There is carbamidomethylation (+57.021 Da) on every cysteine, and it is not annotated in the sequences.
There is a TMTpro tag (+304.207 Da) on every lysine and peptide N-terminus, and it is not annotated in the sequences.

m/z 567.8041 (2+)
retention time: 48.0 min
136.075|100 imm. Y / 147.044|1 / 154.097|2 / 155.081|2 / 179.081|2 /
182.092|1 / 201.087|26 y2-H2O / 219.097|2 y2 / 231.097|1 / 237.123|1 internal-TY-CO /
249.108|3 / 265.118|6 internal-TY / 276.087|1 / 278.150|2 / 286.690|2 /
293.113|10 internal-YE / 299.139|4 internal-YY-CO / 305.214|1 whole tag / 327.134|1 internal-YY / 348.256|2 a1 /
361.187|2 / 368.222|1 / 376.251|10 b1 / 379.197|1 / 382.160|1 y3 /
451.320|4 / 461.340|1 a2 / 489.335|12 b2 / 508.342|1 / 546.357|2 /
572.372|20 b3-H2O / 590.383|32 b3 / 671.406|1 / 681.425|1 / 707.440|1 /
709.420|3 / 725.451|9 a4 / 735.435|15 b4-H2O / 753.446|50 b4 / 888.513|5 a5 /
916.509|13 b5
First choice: AITYYEA
Reliability: 0.95
Formula: C47[13C]7H80N8[15N]2O16 | Mass error: +0.6 ppm | Protein match: Tetratricopeptide repeat protein 21B (Ttc21b, Q0HA38) | Position in protein: 774-780 | Species: Mus musculus | Termini: one end was not made by the enzyme

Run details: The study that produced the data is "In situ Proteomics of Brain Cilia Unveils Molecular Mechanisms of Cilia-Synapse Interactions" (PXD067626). Organism: Mus musculus. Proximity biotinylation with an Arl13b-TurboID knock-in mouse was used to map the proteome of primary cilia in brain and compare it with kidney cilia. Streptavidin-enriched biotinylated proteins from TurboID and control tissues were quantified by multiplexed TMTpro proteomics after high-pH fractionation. Recorded for this sample: extract: streptavidin-enriched biotinylated proteins; fraction: fraction 3. Proteins were cut into peptides with trypsin. Peptide fragmentation: HCD.